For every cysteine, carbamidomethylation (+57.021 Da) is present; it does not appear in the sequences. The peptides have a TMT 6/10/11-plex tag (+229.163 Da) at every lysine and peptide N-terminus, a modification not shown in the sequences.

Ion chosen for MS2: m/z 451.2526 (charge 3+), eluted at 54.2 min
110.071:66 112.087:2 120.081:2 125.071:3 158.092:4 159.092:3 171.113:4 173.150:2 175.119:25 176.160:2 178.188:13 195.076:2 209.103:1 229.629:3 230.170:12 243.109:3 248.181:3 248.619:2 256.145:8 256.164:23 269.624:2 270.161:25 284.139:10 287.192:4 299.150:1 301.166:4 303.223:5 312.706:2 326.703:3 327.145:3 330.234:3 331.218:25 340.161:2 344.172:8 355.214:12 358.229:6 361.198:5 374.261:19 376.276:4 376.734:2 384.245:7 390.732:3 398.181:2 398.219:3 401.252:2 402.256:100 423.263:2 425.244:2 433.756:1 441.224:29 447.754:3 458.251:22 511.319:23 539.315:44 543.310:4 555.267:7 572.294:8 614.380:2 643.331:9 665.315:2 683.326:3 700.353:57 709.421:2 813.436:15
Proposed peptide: TAHLGANPWR, 0.99
Theoretical neutral mass: 1350.7360 Da
Error: +0.0 ppm
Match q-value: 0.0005
Residues whose order the peaks leave open: none
Annotated peaks:
402.256 → b(2)
110.071 → immonium H
700.353 → y(6)
539.315 → b(3)
441.224 → y(3)-17
270.161 → b(3)(2+)
175.119 → y(1)
331.218 → b(1)
511.319 → a(3)
458.251 → y(3)
374.261 → a(2)
813.436 → y(7)
355.214 → b(5)(2+)
230.170 → whole tag
284.139 → internal PW
643.331 → y(5)
344.172 → y(2)-17
572.294 → y(4)
256.145 → internal PW-28
384.245 → b(2)-18
555.267 → y(4)-17
361.198 → y(2)
303.223 → a(1)
171.113 → internal LG
158.092 → y(1)-17
390.732 → b(6)(2+)
326.703 → b(4)(2+)
243.109 → internal GAN
447.754 → b(7)(2+)
159.092 → immonium W
229.629 → y(3)(2+)
683.326 → y(6)-17
340.161 → internal GANP
709.421 → b(5)
398.181 → internal NPW
112.087 → immonium R-17
209.103 → internal AH

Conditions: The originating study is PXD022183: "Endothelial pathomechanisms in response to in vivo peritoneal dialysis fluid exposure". The sample under study is from Homo sapiens. Protein cleavage by trypsin. Mass spectrometer: Q Exactive. Fragmentation method: HCD.